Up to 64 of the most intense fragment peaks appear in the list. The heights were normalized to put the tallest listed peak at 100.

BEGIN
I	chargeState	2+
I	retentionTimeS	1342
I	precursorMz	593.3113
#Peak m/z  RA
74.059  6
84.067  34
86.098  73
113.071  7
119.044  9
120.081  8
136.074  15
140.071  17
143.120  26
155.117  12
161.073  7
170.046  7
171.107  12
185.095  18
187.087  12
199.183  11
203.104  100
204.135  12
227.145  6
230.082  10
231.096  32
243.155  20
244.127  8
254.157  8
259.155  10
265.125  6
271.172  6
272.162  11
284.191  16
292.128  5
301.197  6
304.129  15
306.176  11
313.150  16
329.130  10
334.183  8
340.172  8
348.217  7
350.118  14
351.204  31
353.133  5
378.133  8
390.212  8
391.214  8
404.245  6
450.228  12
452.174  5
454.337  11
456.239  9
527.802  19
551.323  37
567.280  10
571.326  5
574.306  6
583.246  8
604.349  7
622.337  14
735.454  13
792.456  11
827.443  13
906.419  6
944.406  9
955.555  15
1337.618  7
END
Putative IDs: {"TEYGIASLFGK": "99%"}
Theoretical neutral mass: 1184.6077 Da | Matched intensity: 43% | Bond coverage: 7 of 10
Identified fragments: y2 204.135, y3 351.204, y5 551.323, y6 622.337, y7 735.454, y8 792.456, y9 955.555, b2 231.096, y3-NH3 334.183, y6-H2O 604.349, a1 74.059, a2 203.104, int. IAS 272.162, imm L/I 86.098, imm F 120.081, imm Y 136.074

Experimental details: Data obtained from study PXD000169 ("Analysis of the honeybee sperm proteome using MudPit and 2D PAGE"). The analysed material came from Apis mellifera. The protease here was trypsin.